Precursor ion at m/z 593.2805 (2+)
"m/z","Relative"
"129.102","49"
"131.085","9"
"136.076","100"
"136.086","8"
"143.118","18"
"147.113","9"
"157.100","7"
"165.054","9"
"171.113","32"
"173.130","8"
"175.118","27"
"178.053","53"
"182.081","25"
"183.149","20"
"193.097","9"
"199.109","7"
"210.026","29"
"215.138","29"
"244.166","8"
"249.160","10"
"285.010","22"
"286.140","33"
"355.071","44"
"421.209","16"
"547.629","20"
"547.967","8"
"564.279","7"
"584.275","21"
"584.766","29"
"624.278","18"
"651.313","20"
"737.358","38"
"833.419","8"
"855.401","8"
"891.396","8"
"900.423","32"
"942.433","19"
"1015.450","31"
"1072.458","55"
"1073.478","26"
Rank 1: LGDYLRDNGY - high
Theoretical neutral mass: 1184.5462 Da
Share of listed intensity explained: 47%
Bond coverage: 7 of 9
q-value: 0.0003
Protein's organism: Dictyostelium discoideum
Measured neutral mass: 1184.546 Da
Matched peaks:
y1: 182.08
y5: 624.28
y6: 737.36
y7: 900.42
y8: 1015.45
y9: 1072.46
b2: 171.11
b3: 286.14
b7: 833.42
a2: 143.12
parent-H2O++: 584.28
parent-NH3++: 584.77
imm(Y): 136.08

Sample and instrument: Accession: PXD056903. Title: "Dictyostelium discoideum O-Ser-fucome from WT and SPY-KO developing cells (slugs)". Sample source (organism): Dictyostelium discoideum. Sample details: strain: AX3; genotype: wild type; treatment: immunoprecipitation with anti-O-Ser-fucose antibody; extract: anti-FOS immunoprecipitate. The protease here was trypsin. Peptides were fragmented with HCD and the spectra were recorded on Q Exactive Plus.